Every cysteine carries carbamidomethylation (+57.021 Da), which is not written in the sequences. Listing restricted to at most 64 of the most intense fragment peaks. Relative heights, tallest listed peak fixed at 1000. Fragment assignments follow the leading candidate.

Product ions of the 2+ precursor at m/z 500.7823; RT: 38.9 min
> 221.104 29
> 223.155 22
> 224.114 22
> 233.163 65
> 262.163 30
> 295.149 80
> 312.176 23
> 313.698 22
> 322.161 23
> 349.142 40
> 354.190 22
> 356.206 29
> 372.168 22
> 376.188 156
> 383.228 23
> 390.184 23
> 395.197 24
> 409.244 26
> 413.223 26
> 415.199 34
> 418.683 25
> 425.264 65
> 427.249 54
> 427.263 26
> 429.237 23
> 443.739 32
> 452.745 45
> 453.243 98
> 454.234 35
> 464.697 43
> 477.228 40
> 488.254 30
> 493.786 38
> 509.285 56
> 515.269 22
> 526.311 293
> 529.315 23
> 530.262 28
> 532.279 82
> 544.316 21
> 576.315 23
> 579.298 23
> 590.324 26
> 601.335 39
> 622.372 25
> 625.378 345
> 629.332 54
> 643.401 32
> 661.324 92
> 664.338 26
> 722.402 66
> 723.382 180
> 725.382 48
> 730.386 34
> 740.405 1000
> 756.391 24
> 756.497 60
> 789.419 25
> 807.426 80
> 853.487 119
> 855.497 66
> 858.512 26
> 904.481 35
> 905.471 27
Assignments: 312.176 = y2 | 425.264 = y3 | 526.311 = y4 | 625.378 = y5 | 740.405 = y6 | 853.487 = y7 | 427.249 = y7++ | 376.188 = b3 | 295.149 = y2-NH3 | 509.285 = y4-NH3 | 722.402 = y6-H2O | 723.382 = y6-NH3 | 233.163 = a2 | 429.237 = int. LDVT
Top candidate: FLDVTLHR
Probability correct: 0.99
Modifications: none
Chemical formula: C46H73N13O12
Explained intensity: 59%
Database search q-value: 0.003
Stretches of unproven order: H7-R8

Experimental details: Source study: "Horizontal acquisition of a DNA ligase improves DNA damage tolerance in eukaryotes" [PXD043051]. Biological source: Adineta vaga. Conditions of this sample: material: whole animal soluble protein extract. Cleavage enzyme: trypsin. The spectra were recorded on timsTOF Pro.